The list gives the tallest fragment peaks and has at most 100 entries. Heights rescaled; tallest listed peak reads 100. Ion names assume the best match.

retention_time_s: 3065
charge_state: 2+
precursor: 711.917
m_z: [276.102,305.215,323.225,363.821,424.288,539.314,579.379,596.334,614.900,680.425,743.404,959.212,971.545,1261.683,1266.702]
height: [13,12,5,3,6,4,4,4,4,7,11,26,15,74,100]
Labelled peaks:
y2 579.379
y3 680.425
y6 971.545
b2 539.314
b3 596.334
b4 743.404
a1 424.288
tag ion 305.215
Sequence: (+304.21)-FSGFTQK(+304.21) (firm, 99%)
Modifications: a TMTpro tag on the N-terminus and a TMTpro tag on K7; Elemental formula: C54[13C]14H105N11[15N]4O17

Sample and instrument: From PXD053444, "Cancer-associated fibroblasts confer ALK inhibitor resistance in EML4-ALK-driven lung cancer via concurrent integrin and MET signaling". The biological source of the sample is Homo sapiens. Recorded for this sample: run type: fraction series; extract: whole proteome (no phospho-enrichment); tmt channels: vehicle (DMSO) or ALK inhibitor (AL1), monoculture or coculture with fibroblasts, 4 replicates each; fraction: 02. enzyme=trypsin. These spectra were measured on Q Exactive.